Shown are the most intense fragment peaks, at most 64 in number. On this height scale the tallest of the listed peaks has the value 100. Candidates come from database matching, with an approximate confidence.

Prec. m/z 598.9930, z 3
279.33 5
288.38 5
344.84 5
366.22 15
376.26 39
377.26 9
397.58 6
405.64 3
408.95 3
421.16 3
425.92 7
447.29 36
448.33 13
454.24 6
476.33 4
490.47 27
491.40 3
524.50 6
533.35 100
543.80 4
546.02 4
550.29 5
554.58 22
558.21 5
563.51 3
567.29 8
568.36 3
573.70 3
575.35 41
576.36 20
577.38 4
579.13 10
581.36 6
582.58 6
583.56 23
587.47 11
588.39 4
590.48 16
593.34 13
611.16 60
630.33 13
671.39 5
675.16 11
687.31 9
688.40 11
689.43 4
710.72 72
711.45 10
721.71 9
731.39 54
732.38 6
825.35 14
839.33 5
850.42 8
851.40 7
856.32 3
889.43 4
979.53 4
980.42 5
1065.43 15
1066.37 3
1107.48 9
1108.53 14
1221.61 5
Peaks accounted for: 376.26 = y1 +K[+229.1629], 447.29 = y2 +A, 575.35 = y3 +Q, 688.40 = y4 +I, 408.95 = y5^2 +Q, 1108.53 = y7 +YE, 558.21 = b3 +[+229.1629]-AQE, 687.31 = b4 +E, 850.42 = b5 +Y, 425.92 = b5^2, 979.53 = b6 +E, 490.47 = b6^2, 1107.48 = b7 +Q, 611.16 = b8^2 +I, 710.72 = b10^2 +QA, 671.39 = y4-17, 554.58 = b7^2 or y7^2, 675.16 = b9^2 or y9-18^2, 593.34 = p-18^3, 377.26 = y1 M+1, 448.33 = y2 M+1, 576.36 = y3 M+1, 689.43 = y4 M+1
Peptide candidates:
#1 [+229.1629]-AQEEYEQIQAK[+229.1629] 99%
PTMs: a TMT 6/10/11-plex tag on the N-terminus and a TMT 6/10/11-plex tag on K11
Elemental formula: C73[13C]8H129N17[15N]2O26
Monoisotopic mass: 1793.9565 Da
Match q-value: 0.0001
Protein match: Thyroid transcription factor 1-associated protein 26 (CCDC59, Q9P031)
Protein positions: 172-182
Taxon: Homo sapiens
Observed mass: 1793.957 Da

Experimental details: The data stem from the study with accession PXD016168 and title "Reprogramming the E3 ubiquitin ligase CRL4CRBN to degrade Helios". Organism(s): Homo sapiens. Sample conditions: run type: fraction series; strain: Jurkat; material: cells; health: T-cell acute lymphoblastic leukemia cell line; time: 4 hours; tmt channels: vehicle (DMSO) x3, ALV1 1 µM, ALV2 1 µM; fraction: 6. The sample was digested using trypsin. Fragment spectra were generated by CID and measured on Orbitrap Fusion Lumos. Expect fragment mass errors of up to 0.5 m/z.